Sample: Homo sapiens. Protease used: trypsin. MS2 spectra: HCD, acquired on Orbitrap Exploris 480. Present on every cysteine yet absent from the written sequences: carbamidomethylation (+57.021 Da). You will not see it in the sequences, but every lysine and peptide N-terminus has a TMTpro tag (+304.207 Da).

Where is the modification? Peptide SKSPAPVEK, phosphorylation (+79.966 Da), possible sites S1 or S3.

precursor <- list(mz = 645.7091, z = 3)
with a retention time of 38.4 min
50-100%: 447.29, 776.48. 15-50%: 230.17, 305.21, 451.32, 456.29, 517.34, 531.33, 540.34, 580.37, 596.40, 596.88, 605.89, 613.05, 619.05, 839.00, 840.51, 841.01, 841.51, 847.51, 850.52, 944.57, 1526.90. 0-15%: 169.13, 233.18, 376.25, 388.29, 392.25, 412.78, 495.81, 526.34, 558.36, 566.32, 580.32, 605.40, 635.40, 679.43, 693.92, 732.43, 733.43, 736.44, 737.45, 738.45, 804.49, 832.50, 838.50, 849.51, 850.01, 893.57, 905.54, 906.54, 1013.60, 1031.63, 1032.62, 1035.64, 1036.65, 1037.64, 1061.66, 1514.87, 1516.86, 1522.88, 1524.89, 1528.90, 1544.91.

So it is S3: SKS[Phospho]PAPVEK. S3 accounts for b1 at 392.25 and b2++ at 412.78, which S1 cannot do.

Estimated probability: 99%
Matched peaks:
mz,ion
305.21,intact tag
392.25,b1
412.78,b2++
447.29,b3-H3PO4++
451.32,y1
495.81,b4-H3PO4++
531.33,b5-H3PO4++
580.32,b5++
580.37,y2
613.05,precursor-H3PO4+++
679.43,y3
693.92,b8-H3PO4++
776.48,y4
847.51,y5
893.57,b3-H3PO4
944.57,y6
1013.60,y7-H3PO4
1061.66,b5-H3PO4